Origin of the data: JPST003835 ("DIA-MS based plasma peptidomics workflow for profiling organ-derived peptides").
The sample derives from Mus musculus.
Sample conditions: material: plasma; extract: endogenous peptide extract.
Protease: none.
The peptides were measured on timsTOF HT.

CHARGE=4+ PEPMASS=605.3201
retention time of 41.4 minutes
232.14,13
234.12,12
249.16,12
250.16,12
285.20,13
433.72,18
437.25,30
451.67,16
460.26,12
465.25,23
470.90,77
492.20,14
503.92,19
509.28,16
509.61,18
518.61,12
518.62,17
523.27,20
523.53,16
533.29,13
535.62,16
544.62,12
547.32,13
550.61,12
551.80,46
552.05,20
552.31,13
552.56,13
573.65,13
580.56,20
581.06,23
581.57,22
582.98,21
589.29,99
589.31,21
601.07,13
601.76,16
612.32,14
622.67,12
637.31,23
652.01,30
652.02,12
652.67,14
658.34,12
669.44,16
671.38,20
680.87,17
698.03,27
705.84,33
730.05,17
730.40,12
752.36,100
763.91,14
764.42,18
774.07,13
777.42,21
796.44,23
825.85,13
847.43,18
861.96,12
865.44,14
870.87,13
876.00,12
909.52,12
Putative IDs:
1. VDLHFIALVHVDGHLYELDGR - very strong, 99%
Elemental formula: C111H168N30O31
Error: +0.9 ppm
Explained intensity: 51%
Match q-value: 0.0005
Protein: Ubiquitin carboxyl-terminal hydrolase isozyme L3 (Uchl3, Q9JKB1)
Location: 166-186
Protein's organism: Mus musculus
Observed mass: 2417.251 Da
Order not fixed by the main ion series: V1-D2, V11-H14, E17-D19, G20-R21
Assigned peaks: 232.14 y2 | 437.25 a4 | 465.25 b4 | 470.90 y12^3 | 503.92 y13^3 | 518.61 b14^3 | 523.53 y18^4 | 551.80 y19^4 | 552.05 y19^4 iso1 | 589.29 y5 | 601.07 parent-NH3^4 | 612.32 b5 | 637.31 y11^2 | 652.01 y17^3 | 671.38 b12-H2O^2 | 705.84 y12^2 | 752.36 y6 | 777.42 b14^2 | 796.44 b7 | 847.43 y15^2 | 865.44 y7 | 909.52 b8